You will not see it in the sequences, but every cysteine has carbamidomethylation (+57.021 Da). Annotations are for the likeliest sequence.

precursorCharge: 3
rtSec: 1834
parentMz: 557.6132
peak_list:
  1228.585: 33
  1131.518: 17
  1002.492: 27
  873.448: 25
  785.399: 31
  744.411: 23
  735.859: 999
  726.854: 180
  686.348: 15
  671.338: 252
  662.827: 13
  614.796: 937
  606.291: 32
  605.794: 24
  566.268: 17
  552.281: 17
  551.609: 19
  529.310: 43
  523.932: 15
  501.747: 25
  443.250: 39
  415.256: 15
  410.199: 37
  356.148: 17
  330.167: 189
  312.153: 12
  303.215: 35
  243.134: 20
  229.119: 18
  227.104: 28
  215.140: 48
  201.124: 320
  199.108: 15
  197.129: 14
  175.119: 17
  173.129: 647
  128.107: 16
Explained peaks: 175.119 y1 +R, 303.215 y2 +K, 529.310 y4 +PE, 873.448 y7 +ENT, 1002.492 y8 +E, 501.747 y8²⁺, 566.268 y9²⁺ +E, 1228.585 y10 +P, 614.796 y10²⁺, 671.338 y11²⁺ +L, 735.859 y12²⁺ +E, 785.399 y13²⁺ +V, 523.932 y13³⁺, 201.124 b2 +TV, 330.167 b3 +E, 443.250 b4 +L, 605.794 y10-H2O²⁺, 662.827 y11-NH3²⁺, 726.854 y12-H2O²⁺, 312.153 b3-H2O, 173.129 a2, 415.256 a4, 551.609 precursor-H2O³⁺, 199.108 internal TP, 215.140 internal EL-CO, 227.104 internal PE, 229.119 internal VE, 243.134 internal EL, 356.148 internal PEE, 606.291 y10-H2O²⁺ M+1
Match: TVELPEEENTPEKR
Est. probability: 99%
Other candidates: none close
PTMs: none
Calculated monoisotopic mass: 1669.8159 Da
Mass error: +1.1 ppm
Explained intensity: 97%
Backbone bonds with an ion: 10 of 13
Protein: Neuronal calcium sensor 1 (NCS1, P62166)
Position in protein: 135-148
Protein's organism: Homo sapiens
Observed mass: 1669.818 Da
Order not shown by the fragments: E8-T10, P11-E12

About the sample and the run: The biological source of the sample is Homo sapiens. Frag. method: HCD.